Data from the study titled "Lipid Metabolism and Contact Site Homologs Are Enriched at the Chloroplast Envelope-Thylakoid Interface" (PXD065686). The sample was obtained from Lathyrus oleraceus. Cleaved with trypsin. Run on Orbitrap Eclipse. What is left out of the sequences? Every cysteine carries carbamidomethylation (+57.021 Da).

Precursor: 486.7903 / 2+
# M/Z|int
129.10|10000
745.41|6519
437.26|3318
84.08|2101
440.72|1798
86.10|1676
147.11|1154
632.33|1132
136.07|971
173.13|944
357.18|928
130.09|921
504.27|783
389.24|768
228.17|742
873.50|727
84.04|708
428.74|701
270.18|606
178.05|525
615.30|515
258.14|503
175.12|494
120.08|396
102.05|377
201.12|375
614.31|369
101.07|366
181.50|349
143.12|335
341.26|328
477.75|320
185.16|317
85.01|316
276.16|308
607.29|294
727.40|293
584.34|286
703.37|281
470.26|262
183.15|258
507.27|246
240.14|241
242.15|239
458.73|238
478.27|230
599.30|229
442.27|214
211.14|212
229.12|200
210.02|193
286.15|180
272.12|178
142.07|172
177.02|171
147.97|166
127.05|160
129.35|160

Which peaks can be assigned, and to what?
m/z 129.10: y1-18
m/z 745.41: y6
m/z 437.26: y7^2
m/z 84.08: imm. K-17
m/z 86.10: imm. L/I
m/z 147.11: y1
m/z 632.33: y5
m/z 357.18: int LQD
m/z 130.09: y1-17
m/z 504.27: y4
m/z 389.24: y3
m/z 228.17: b2
m/z 873.50: y7
m/z 84.04: imm. E-18
m/z 428.74: y7-17^2
m/z 615.30: y5-17
m/z 258.14: y2-18
m/z 102.05: imm. E
m/z 201.12: int DL-28
m/z 614.31: y5-18
m/z 101.07: imm. Q
m/z 341.26: b3
m/z 276.16: y2
m/z 727.40: y6-18
m/z 584.34: b5
m/z 242.15: int LQ
m/z 478.27: parent-17^2
m/z 211.14: b2-17
m/z 229.12: int DL

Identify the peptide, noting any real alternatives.
VKLQDLEK
How sure: 99%